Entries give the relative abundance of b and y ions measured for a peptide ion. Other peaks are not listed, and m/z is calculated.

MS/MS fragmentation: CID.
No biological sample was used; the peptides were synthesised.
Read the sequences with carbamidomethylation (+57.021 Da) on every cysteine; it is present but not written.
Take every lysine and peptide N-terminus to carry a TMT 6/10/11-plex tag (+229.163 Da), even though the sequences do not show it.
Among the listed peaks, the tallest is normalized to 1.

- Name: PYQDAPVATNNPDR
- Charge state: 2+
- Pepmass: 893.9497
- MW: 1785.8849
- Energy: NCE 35
Mass;relative abundance;assignment
387.199;0.020;y(3)
490.286;0.060;b(2)
501.242;0.020;y(4)
615.284;0.020;y(5)
618.345;0.090;b(3)
716.332;0.050;y(6)
733.372;1.000;b(4)
787.369;0.060;y(7)
804.409;0.210;b(5)
886.438;0.020;y(8)
901.462;0.020;b(6)
983.490;0.230;y(9)
1000.530;0.110;b(7)
1054.528;0.860;y(10)
1071.567;0.080;b(8)
1169.555;0.110;y(11)
1172.615;0.030;b(9)
1286.658;0.030;b(10)
1297.613;0.040;y(12)
1400.701;0.070;b(11)
1460.676;0.030;y(13)
1612.781;0.170;b(13)

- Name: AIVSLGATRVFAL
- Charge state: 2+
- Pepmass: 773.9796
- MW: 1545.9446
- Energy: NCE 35
Mass;relative abundance;assignment
301.207;0.569;b(1)
414.291;0.708;b(2)
449.276;0.015;y(4)
513.360;0.569;b(3)
549.845;0.584;b(9)++
599.379;0.292;b(10)++
600.392;0.508;b(4)
605.377;0.077;y(5)
672.914;0.892;b(11)++
706.425;0.108;y(6)
708.432;0.923;b(12)++
713.476;0.338;b(5)
777.462;0.046;y(7)
834.483;0.723;y(8)
841.534;0.323;b(7)
942.582;0.092;b(8)
947.567;0.308;y(9)
1034.599;1.000;y(10)
1098.683;0.046;b(9)
1133.668;0.923;y(11)
1197.752;0.031;b(10)
1246.752;0.508;y(12)

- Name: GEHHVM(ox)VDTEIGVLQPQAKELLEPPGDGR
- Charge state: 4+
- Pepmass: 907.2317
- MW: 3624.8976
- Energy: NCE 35
Mass;relative abundance;assignment
299.651;0.020;y(6)++
345.680;0.060;b(4)++
345.846;0.020;b(7)+++
395.214;0.080;b(5)++
416.234;0.080;b(2)
468.732;0.120;b(6)++
501.242;0.020;y(5)
504.286;0.060;y(12)+++
518.266;0.100;b(7)++
546.972;0.040;y(13)+++
550.610;0.020;b(13)+++
553.293;0.140;b(3)
575.779;0.300;b(8)++
579.323;0.040;y(14)+++
588.305;0.020;b(14)+++
598.294;0.520;y(6)
622.009;0.020;y(15)+++
626.303;0.080;b(9)++
659.704;0.040;y(16)+++
663.342;0.020;b(16)+++
690.352;0.400;b(4)
692.727;0.080;y(17)+++
711.734;0.040;y(18)+++
720.406;0.060;y(11)++
727.337;0.140;y(7)
729.707;0.080;b(18)+++
747.366;0.480;b(11)++
749.428;0.040;y(19)+++
755.925;0.040;y(12)++
775.877;0.560;b(12)++
789.421;0.100;b(5)
792.443;0.040;y(20)+++
819.954;0.040;y(13)++
825.411;0.560;b(13)++
826.125;0.200;y(21)+++
840.421;0.140;y(8)
848.793;0.100;b(19)+++
864.467;0.180;y(22)+++
868.481;1.000;y(14)++
881.953;0.460;b(14)++
891.807;0.500;b(20)+++
897.490;0.020;y(23)+++
929.502;0.120;b(21)+++
932.510;0.140;y(15)++
936.456;0.060;b(6)
945.983;0.280;b(15)++
946.502;0.400;y(24)+++
953.505;0.060;y(9)
979.525;0.020;y(25)+++
989.052;0.520;y(16)++
994.509;0.040;b(16)++
1010.211;0.120;b(23)+++
1025.211;0.180;y(26)+++
1035.524;0.080;b(7)
1038.586;0.240;y(17)++
1042.562;0.040;b(24)+++
1067.097;0.940;y(18)++
1070.897;0.260;y(27)+++
1074.913;0.020;b(25)+++
1082.548;0.040;y(10)
1094.057;0.040;b(18)++
1113.912;0.020;y(28)+++
1123.639;0.300;y(19)++
1132.262;0.060;b(27)+++
1150.551;0.080;b(8)
1151.269;0.100;b(28)+++
1188.160;0.160;y(20)++
1238.684;0.220;y(21)++
1251.599;0.060;b(9)
1272.686;0.040;b(19)++
1296.198;0.180;y(22)++
1337.207;0.020;b(20)++
1345.732;0.100;y(23)++
1380.641;0.060;b(10)
1419.250;0.120;y(24)++
1439.806;0.040;y(11)
1468.784;0.020;y(25)++
1514.812;0.120;b(23)++
1537.313;0.020;y(26)++
1649.815;0.040;b(13)

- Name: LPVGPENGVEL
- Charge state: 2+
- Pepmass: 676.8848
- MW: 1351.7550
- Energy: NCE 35
Mass;relative abundance;assignment
261.145;0.250;y(2)
343.254;0.667;b(1)
531.277;0.083;y(5)
539.375;0.583;b(3)
596.397;0.167;b(4)
814.394;0.333;y(8)
822.492;0.167;b(6)
936.535;0.167;b(7)
993.557;0.167;b(8)
1010.515;0.583;y(10)
1092.625;1.000;b(9)

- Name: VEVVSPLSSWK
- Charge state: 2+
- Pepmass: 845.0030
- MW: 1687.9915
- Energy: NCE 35
Mass;relative abundance;assignment
329.239;0.180;b(1)
376.276;0.210;y(1)
458.281;0.730;b(2)
473.782;0.010;y(6)++
557.350;0.700;b(3)
562.355;0.200;y(2)
649.387;0.180;y(3)
656.418;0.850;b(4)
736.419;0.220;y(4)
743.450;0.690;b(5)
849.503;0.030;y(5)
946.556;0.910;y(6)
953.587;0.130;b(7)
1033.588;1.000;y(7)
1040.619;0.090;b(8)
1127.651;0.070;b(9)
1132.656;0.570;y(8)
1231.725;0.320;y(9)
1313.730;0.040;b(10)
1360.767;0.350;y(10)

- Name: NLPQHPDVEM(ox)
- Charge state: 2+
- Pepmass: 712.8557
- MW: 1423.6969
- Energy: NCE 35
Mass;relative abundance;assignment
295.096;0.016;y(2)
344.213;0.065;b(1)
394.164;0.016;y(3)
410.237;0.081;b(5)++
457.297;0.161;b(2)
458.764;0.032;b(6)++
516.277;0.387;b(7)++
565.811;0.387;b(8)++
606.244;0.613;y(5)
630.333;0.887;b(9)++
682.409;0.290;b(4)
743.303;0.065;y(6)
819.467;1.000;b(5)
968.414;0.097;y(8)
1031.547;0.048;b(7)
1081.498;0.065;y(9)
1130.616;0.048;b(8)

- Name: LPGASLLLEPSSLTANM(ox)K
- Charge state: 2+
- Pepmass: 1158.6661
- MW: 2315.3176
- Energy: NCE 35
Mass;relative abundance;assignment
343.254;0.120;b(1)
376.276;0.040;y(1)
440.307;0.010;b(2)
497.328;0.030;b(3)
523.311;0.020;y(2)
568.366;0.070;b(4)
637.354;0.050;y(3)
655.398;0.080;b(5)
708.391;0.040;y(4)
768.482;0.210;b(6)
809.439;0.070;y(5)
881.566;0.370;b(7)
922.523;0.030;y(6)
939.016;0.010;y(16)++
987.543;0.440;y(17)++
994.650;0.440;b(8)
1009.555;0.040;y(7)
1096.587;0.070;y(8)
1123.692;1.000;b(9)
1193.640;0.890;y(9)
1220.745;0.020;b(10)
1307.777;0.030;b(11)
1322.682;0.350;y(10)
1394.809;0.020;b(12)
1435.766;0.260;y(11)
1507.893;0.040;b(13)
1548.850;0.150;y(12)
1608.941;0.040;b(14)
1661.935;0.080;y(13)
1679.978;0.020;b(15)
1748.967;0.050;y(14)
1794.021;0.040;b(16)
1820.004;0.020;y(15)
1877.025;0.020;y(16)
1941.056;0.020;b(17)
1974.078;0.290;y(17)

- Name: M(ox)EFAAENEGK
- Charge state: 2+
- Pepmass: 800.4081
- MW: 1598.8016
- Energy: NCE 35
Mass;relative abundance;assignment
376.276;0.120;y(1)
377.206;0.130;b(1)
433.297;1.000;y(2)
506.248;0.260;b(2)
562.340;0.210;y(3)
653.317;0.240;b(3)
676.383;0.770;y(4)
724.354;0.320;b(4)
805.425;0.260;y(5)
876.462;0.640;y(6)
924.433;0.340;b(6)
947.500;0.590;y(7)
1038.476;0.090;b(7)
1094.568;0.800;y(8)
1167.519;0.490;b(8)
1223.611;0.430;y(9)
1224.540;0.180;b(9)